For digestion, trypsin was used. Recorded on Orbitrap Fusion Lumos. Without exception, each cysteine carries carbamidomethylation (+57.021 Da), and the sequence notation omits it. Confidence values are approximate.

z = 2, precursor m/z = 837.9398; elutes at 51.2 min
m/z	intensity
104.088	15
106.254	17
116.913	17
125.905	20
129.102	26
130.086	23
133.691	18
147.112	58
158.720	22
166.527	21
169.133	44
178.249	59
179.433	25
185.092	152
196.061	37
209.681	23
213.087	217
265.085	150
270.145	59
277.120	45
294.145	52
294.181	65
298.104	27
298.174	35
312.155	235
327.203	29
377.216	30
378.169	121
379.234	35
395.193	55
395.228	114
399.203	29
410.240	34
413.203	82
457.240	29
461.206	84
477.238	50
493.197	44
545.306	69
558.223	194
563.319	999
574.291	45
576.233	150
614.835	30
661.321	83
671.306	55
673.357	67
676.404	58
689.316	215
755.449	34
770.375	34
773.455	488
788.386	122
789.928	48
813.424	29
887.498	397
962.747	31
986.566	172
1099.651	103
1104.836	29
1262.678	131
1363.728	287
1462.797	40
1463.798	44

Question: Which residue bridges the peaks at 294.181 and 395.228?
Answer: Between the peaks lies a gap of 101.047, matching threonine (T), for which the residue mass is 101.048.

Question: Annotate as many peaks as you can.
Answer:
mz,ion
147.112,y(1) +K
294.181,y(2) +F
395.228,y(3) +T
563.319,y(5) +PA
676.404,y(6) +L
773.455,y(7) +P
887.498,y(8) +N
986.566,y(9) +V
1099.651,y(10) +L
1262.678,y(11) +M(+31.99)
1363.728,y(12) +T
1462.797,y(13) +V
213.087,b(2) +DP
312.155,b(3) +V
413.203,b(4) +T
576.233,b(5) +M(+31.99)
689.316,b(6) +L
788.386,b(7) +V
129.102,y(1)-H2O
130.086,y(1)-NH3
377.216,y(3)-H2O
545.306,y(5)-H2O
755.449,y(7)-H2O
673.357,y(12)-H2O++
294.145,b(3)-H2O
395.193,b(4)-H2O
558.223,b(5)-H2O
671.306,b(6)-H2O
770.375,b(7)-H2O
185.092,a(2)
661.321,a(6)
265.085,int TM(+31.99)
270.145,int PAT
277.120,int M(+31.99)L
298.174,int PVT
327.203,int LVN
378.169,int TM(+31.99)L
379.234,int PLPA
461.206,int PVTM(+31.99)
477.238,int VTM(+31.99)L
574.291,int PVTM(+31.99)L
1463.798,y(13) isotope

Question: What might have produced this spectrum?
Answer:
* DPVTM(+31.99)LVNPLPATFK (good)

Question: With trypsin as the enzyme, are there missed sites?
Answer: Zero missed sites.

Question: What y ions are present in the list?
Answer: y1, y2, y3, y5, y6, y7, y8, y9, y10, y11, y12 and y13.

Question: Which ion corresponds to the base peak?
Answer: m/z 563.319 = y(5); the last 5 residues (PATFK), charge 1+.

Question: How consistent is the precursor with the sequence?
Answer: Compared with the calculated m/z (837.9422), the error amounts to -2.9 ppm.